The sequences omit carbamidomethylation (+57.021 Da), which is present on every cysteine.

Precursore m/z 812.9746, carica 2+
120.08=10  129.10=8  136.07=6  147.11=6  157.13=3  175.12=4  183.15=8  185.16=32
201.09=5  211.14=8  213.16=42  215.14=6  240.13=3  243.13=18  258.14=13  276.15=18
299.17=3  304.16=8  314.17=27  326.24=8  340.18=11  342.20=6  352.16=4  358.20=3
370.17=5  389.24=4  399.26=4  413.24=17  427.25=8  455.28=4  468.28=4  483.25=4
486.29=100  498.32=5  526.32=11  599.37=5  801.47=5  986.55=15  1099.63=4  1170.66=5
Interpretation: IVLEAIGQTTIPIEK
Estimated confidence: 99%
Matched intensity: 88%; Bonds covered: 11 of 14
Annotation: [(147.11, "y_1"), (276.15, "y_2"), (389.24, "y_3"), (486.29, "y_4"), (599.37, "y_5"), (801.47, "y_7"), (986.55, "y_9"), (1099.63, "y_10"), (1170.66, "y_11"), (213.16, "b_2"), (326.24, "b_3"), (455.28, "b_4"), (526.32, "b_5"), (129.10, "y_1-H2O"), (258.14, "y_2-H2O"), (468.28, "y_4-H2O"), (185.16, "a_2"), (498.32, "a_5"), (183.15, "int IP-CO"), (201.09, "int EA"), (211.14, "int IP"), (215.14, "int TI"), (243.13, "int LE"), (299.17, "int IGQ"), (314.17, "int LEA"), (340.18, "int PIE"), (342.20, "int VLE"), (413.24, "int VLEA"), (427.25, "int LEAI")]

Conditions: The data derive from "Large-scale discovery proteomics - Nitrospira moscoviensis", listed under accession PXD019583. This one is from Nitrospira moscoviensis. Sample details: run type: fraction series; strain: M-1; genome: NZ_CP011801.1; material: cells; medium: NOB mineral salts medium with nitrite; setting: membrane bioreactor, steady state; extract: soluble protein fraction, high pH reversed-phase fractionated; fraction: high pH fraction 6. Peptides were generated by digestion with trypsin. Instrument of acquisition: Q Exactive.